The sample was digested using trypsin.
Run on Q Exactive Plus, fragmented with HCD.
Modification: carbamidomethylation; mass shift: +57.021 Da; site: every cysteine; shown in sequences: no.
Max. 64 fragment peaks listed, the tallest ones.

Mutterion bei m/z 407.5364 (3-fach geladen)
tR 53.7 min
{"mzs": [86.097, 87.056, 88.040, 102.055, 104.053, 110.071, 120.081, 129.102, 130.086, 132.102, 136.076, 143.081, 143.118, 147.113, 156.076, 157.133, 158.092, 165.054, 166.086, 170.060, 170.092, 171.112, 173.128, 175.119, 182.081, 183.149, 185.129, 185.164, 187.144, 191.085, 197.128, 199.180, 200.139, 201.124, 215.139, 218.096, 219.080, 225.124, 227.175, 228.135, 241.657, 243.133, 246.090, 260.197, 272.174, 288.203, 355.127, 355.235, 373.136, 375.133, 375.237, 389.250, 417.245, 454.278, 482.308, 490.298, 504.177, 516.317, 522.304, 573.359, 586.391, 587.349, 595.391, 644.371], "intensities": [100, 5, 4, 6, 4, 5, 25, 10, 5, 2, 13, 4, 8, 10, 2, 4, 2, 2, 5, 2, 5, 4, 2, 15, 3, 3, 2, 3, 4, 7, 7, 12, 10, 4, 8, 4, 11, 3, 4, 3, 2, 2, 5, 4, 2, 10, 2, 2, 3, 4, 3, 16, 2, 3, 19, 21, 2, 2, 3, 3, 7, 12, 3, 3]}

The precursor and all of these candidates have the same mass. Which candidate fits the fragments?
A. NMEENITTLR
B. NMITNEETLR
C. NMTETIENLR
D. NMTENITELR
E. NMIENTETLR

A, peptide NMEENITTLR. b and y ions matched: 7 for A, 4 for B, 4 for C, 4 for D and 4 for E.

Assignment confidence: 99%
Labelled peaks: 86.097 -> imm. L/I; 87.056 -> a1; 102.055 -> imm. E; 104.053 -> imm. M; 158.092 -> y1-NH3; 175.119 -> y1; 187.144 -> IT-CO internal; 197.128 -> IT-H2O internal; 200.139 -> NI-CO internal; 215.139 -> IT internal; 218.096 -> a2; 228.135 -> NI internal; 246.090 -> b2; 288.203 -> y2; 355.127 -> EEN-H2O internal; 373.136 -> EEN internal; 375.133 -> b3; 389.250 -> y3; 490.298 -> y4; 504.177 -> b4